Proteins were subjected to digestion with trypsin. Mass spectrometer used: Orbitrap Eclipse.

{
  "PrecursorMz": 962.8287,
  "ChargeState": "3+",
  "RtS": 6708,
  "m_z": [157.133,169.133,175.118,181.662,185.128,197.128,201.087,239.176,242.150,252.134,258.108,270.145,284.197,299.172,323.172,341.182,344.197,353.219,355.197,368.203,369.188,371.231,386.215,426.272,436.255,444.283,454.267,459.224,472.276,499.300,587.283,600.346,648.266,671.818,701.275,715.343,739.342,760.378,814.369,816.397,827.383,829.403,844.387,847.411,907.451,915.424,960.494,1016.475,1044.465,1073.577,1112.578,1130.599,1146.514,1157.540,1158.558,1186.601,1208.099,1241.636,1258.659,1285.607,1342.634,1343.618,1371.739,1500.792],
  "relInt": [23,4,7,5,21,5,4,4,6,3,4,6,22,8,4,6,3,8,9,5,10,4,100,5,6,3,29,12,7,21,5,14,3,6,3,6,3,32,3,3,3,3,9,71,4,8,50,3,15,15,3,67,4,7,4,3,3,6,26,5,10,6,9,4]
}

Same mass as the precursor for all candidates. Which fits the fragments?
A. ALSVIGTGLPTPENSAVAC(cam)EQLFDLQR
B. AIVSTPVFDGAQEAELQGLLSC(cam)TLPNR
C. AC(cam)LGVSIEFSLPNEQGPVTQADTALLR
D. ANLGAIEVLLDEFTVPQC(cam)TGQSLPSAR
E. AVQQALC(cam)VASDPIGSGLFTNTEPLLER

B, namely AIVSTPVFDGAQEAELQGLLSC(cam)TLPNR. Matched ions (b and y): 3 for A, 18 for B, 1 for C, 2 for D and 2 for E.

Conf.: confident
Labelled peaks: 157.133 is a2 | 169.133 is PV-CO internal | 175.118 is y1 | 185.128 is b2 | 197.128 is PV internal | 201.087 is EA internal | 242.150 is LQ internal | 258.108 is QE internal | 284.197 is b3 | 299.172 is LQG internal | 344.197 is PVF internal | 353.219 is b4-H2O | 368.203 is y3-H2O | 369.188 is y3-NH3 | 371.231 is b4 | 386.215 is y3 | 444.283 is a5 | 454.267 is b5-H2O | 459.224 is PVFD internal | 472.276 is b5 | 499.300 is y4 | 587.283 is PVFDGA internal | 600.346 is y5 | 760.378 is y6 | 829.403 is y7-H2O | 847.411 is y7 | 960.494 is y8 | 1073.577 is y9 | 1112.578 is y10-H2O | 1130.599 is y10 | 1186.601 is b12 | 1208.099 is y22++ | 1241.636 is y11-NH3 | 1258.659 is y11 | 1371.739 is y12 | 1500.792 is y13